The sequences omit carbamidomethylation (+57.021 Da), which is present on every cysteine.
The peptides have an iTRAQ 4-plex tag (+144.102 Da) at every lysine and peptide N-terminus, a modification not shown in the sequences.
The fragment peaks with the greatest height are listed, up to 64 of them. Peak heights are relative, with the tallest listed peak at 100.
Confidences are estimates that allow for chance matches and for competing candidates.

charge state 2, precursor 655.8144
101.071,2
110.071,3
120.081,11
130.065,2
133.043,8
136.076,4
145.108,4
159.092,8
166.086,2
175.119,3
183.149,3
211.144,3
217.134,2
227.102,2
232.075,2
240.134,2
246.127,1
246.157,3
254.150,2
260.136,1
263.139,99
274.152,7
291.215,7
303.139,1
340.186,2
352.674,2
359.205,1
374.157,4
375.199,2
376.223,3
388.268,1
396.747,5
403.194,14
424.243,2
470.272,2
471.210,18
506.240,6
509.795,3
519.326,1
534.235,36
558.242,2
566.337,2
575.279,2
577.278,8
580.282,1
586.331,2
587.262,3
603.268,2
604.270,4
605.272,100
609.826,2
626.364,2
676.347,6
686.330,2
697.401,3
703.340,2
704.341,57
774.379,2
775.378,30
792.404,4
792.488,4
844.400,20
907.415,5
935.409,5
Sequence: EEMAVACLPF - 99%
Formula: C55[13C]3H91N12[15N]O17S2; Calculated monoisotopic mass: 1309.6168 Da; Error: -2.0 ppm; Cleavages seen: 9 of 9; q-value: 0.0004; Protein's organism: Mus musculus; Observed mass: 1309.614 Da; Peptide ends: one end was not made by the enzyme
Matched peaks: 605.27 b4 | 263.14 y2 | 704.34 b5 | 534.24 b3 | 775.38 b6 | 403.19 b2 | 120.08 imm. F | 133.04 imm. C(cam) | 577.28 a4 | 274.15 b1 | 676.35 a5 | 506.24 a3 | 935.41 b7 | 907.42 a7 | 145.11 cleaved tag | 183.15 int LP-CO | 376.22 y3 | 246.16 a1 | 211.14 int LP | 587.26 b4-H2O | 686.33 b5-H2O | 166.09 y1 | 232.08 int AC | 375.20 a2

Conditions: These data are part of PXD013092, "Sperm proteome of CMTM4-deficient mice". Derived from Mus musculus. Recorded for this sample: material: sperm; itraq mix: Cmtm4 knockout and wild type. Digestion: trypsin. For these measurements the instrument was Q Exactive.